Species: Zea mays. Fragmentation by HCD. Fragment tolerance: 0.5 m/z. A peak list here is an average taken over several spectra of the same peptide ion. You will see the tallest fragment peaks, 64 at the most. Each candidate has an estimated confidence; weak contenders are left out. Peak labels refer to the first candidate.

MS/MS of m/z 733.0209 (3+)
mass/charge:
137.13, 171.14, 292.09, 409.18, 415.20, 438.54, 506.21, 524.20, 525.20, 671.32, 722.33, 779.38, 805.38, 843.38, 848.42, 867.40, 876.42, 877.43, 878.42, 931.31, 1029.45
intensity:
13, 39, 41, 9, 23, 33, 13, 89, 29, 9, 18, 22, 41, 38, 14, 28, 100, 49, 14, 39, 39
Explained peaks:
y7 843.38
y9 +VS 1029.45
b5 524.20
b8 +PIA 805.38
b9 +A 876.42
b9++ 438.54
b5-H2O 506.21
a9 848.42
b5 M+1 525.20
b9 M+1 877.43
Best candidate: DHSALPIAAYQ[Deamidated]VSGEYSM[Oxidation]IK
Match confidence: fairly high
Mods: deamidation on Q11 and oxidation on M18; Molecular formula: C97H149N23O33S; Monoisotopic mass: 2196.0409 Da; Cleavages seen: 5 of 19; Order not fixed by the main ion series: D1-L5, P6-A8, Y10-Q11, V12-S13, G14-K20